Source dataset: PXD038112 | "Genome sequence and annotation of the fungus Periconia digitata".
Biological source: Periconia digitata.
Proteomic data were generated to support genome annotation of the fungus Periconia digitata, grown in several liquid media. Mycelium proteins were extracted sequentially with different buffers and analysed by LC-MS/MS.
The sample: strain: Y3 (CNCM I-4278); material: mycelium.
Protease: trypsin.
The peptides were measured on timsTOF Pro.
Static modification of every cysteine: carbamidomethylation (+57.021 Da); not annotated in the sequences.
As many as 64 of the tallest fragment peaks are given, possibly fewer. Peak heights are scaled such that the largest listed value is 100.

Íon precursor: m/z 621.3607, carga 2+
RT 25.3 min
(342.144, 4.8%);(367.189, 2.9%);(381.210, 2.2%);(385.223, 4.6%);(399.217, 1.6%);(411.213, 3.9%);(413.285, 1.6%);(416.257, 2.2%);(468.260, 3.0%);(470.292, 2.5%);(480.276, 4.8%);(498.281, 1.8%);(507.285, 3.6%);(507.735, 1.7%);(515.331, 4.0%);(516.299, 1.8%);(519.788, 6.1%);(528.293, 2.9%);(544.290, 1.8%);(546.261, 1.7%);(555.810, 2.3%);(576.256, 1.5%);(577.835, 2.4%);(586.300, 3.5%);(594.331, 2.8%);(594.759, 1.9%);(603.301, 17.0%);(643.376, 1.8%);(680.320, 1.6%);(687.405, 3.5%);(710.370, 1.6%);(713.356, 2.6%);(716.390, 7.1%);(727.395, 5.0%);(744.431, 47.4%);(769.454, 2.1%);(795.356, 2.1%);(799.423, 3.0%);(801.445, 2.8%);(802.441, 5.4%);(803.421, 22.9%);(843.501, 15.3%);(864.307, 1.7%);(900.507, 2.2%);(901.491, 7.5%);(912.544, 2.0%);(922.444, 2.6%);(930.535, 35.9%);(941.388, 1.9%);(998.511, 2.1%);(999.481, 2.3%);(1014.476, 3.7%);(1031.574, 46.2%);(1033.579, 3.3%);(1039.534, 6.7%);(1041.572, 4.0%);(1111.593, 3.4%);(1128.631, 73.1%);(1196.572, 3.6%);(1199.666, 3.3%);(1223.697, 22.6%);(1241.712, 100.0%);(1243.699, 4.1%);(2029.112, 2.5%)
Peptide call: LPTSVTQVQLR 0.99
Modified residues: none | Formula: C54H96N16O17 | Calculated mass: 1240.7139 Da | Explained intensity: 65% | Bond coverage: 8 of 10 | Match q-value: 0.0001 | Taxon: Periconia digitata | Neutral mass: 1240.707 Da
Marked peaks: 416.257 is y3; 515.331 is y4; 643.376 is y5; 744.431 is y6; 843.501 is y7; 930.535 is y8; 1031.574 is y9; 516.299 is y9²⁺; 1128.631 is y10; 399.217 is b4; 498.281 is b5; 727.395 is b7; 912.544 is y8-H2O; 507.285 is y9-H2O²⁺; 1111.593 is y10-NH3; 555.810 is y10-H2O²⁺; 381.210 is b4-H2O; 480.276 is b5-H2O; 710.370 is b7-NH3; 470.292 is a5; 1241.712 is prec